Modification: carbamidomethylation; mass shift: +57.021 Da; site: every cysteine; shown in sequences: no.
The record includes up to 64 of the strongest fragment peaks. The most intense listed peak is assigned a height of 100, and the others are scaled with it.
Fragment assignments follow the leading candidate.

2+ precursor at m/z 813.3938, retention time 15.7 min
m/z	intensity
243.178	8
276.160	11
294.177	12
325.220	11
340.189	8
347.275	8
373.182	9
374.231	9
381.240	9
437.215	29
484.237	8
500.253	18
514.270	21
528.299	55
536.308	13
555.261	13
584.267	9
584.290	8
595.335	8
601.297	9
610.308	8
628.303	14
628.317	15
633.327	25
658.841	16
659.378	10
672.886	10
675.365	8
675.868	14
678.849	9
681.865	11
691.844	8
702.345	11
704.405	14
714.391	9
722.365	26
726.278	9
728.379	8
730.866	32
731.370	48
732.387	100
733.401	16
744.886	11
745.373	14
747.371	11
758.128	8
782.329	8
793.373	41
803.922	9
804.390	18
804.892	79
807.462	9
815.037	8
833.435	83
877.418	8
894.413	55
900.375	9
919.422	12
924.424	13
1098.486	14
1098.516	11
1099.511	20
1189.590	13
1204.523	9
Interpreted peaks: y4 536.308, y6 +PC 793.373, y7 +T 894.413, y10 +PVV 1189.590, y10(2+) 595.335, y13(2+) +GQN 744.886, b6 633.327, b7 +V 732.387, b8 +T 833.435, b11 +PCN 1204.523, b13(2+) +KQ 730.866, y7-17 877.418, b7-18 714.391, b13-17(2+) 722.365, parent-18(2+) 804.390, parent-17(2+) 804.892, internal PCNKQ 628.303, b13(2+) isotope 731.370, b7 isotope 733.401
Putative peptide: HGQNPVVTPCNKQF
Conf.: 99%
Also possible: none
Modifications: only the fixed ones; Theoretical neutral mass: 1624.7780 Da; Error: -3.1 ppm; Backbone bonds with an ion: 8 of 13; Source protein: Cleavage and polyadenylation specificity factor subunit 6 (CPSF6, Q16630); Organism: Homo sapiens; Precursor neutral mass: 1624.773 Da

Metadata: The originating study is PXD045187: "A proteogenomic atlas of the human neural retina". organism=Homo sapiens. Sample conditions: material: neural retina; clinical group: healthy (no visual impairment). Proteins were proteolysed with chymotrypsin. For these measurements the instrument was timsTOF Pro 2.